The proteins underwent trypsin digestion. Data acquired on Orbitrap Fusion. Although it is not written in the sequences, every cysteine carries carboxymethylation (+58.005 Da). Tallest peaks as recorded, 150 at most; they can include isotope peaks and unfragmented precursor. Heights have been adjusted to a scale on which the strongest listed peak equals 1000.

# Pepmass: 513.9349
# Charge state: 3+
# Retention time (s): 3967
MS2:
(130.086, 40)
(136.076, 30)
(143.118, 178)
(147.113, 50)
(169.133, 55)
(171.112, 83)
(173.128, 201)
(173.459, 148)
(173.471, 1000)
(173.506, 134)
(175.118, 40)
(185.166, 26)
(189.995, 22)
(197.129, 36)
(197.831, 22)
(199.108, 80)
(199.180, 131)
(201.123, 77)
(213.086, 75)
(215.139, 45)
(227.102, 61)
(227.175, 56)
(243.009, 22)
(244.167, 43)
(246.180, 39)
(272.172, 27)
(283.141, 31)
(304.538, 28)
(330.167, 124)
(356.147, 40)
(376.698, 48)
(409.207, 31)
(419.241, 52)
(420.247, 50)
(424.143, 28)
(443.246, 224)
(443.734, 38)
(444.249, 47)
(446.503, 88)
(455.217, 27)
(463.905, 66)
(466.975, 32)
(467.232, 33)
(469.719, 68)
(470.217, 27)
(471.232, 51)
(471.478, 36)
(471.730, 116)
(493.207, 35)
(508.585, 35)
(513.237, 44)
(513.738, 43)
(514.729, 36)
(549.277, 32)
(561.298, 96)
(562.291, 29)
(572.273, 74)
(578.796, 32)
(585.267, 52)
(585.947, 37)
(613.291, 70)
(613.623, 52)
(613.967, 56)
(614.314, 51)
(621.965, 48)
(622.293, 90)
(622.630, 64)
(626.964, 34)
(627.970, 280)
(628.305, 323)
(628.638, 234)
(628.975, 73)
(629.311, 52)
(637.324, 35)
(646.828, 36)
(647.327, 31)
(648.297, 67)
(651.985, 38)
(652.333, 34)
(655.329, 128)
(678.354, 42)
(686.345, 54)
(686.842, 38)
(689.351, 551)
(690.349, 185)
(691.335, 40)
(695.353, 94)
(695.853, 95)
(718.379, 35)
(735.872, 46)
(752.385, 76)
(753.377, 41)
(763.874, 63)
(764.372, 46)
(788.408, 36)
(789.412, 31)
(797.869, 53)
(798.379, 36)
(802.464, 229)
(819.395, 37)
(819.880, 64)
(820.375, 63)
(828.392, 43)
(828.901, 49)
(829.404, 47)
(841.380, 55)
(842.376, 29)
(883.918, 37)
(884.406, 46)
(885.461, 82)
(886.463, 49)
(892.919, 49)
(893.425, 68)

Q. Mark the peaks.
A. 130.086: y1-NH3 | 147.113: y1 | 173.128: a2 | 201.123: b2 | 246.180: y2 | 330.167: b3 | 409.207: internal-PDPV | 443.246: b4 | 444.249: b4 isotope | 455.217: internal-EIPD | 549.277: y11 2+ | 561.298: y5 | 614.314: y6-H2O | 637.324: b6-H2O | 655.329: b6 | 689.351: y7 | 690.349: y7 isotope | 752.385: b7 | 788.408: y8 | 789.412: y8 isotope | 885.461: y9 | 886.463: y9 isotope

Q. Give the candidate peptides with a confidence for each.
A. {"TVEIPDPVGAGEEVK": 0.99}

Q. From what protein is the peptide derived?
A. Protein-glutamine gamma-glutamyltransferase 2 (TGM2, A0A8D0VPR5), residues 644 to 658; number of other genes with the same peptide: 1.

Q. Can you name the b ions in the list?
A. b2, b3, b4, b6 and b7.